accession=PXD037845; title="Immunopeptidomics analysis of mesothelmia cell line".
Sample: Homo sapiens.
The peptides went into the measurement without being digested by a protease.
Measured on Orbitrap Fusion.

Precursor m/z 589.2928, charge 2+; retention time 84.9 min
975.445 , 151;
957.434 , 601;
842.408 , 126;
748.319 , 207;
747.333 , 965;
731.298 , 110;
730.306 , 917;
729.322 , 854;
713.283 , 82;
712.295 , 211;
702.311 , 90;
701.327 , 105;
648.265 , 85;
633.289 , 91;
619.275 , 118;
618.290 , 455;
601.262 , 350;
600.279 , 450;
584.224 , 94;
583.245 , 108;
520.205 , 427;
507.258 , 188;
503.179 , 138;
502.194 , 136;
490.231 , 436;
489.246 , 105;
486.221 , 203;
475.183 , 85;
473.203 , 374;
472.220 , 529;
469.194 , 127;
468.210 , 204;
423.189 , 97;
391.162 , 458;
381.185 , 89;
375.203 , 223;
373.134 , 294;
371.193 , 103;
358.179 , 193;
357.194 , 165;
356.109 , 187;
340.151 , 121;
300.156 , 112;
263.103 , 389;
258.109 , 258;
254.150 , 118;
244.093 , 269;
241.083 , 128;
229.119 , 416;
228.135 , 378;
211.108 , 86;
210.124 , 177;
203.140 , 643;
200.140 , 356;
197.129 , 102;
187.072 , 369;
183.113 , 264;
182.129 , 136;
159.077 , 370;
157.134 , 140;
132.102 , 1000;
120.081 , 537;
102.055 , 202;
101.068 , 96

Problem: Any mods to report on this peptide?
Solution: Modifications to report: none.

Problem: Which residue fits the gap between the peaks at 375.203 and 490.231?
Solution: The two peaks differ by 115.028; this matches aspartate (D), residue mass 115.027.

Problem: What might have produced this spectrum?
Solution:
* QVFDQELDAL: near certain, 99%

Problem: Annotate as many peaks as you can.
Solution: imm E at 102.055, imm F at 120.081, y1 at 132.102, internal DA-28 at 159.077, internal DA at 187.072, a2 at 200.140, y2 at 203.140, b2-18 at 210.124, b2-17 at 211.108, b2 at 228.135, internal LD at 229.119, internal DQ at 244.093, internal QE at 258.109, internal FD at 263.103, y3-18 at 300.156, b3-18 at 357.194, b3-17 at 358.179, internal QEL at 371.193, internal DQE at 373.134, b3 at 375.203, internal FDQ at 391.162, b4-18 at 472.220, b4-17 at 473.203, internal DQEL at 486.221, b4 at 490.231, internal FDQE at 520.205, b5-18 at 600.279, b5-17 at 601.262, b5 at 618.290, b6-18 at 729.322, b6-17 at 730.306, b6 at 747.333, b7-18 at 842.408, b8-18 at 957.434, b8 at 975.445

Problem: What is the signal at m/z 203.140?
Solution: mz=203.140; ion=y2; description=the last 2 residues (AL), charge 1+

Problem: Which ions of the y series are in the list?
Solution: y1 and y2.

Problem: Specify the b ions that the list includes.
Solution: b2, b3, b4, b5, b6 and b8.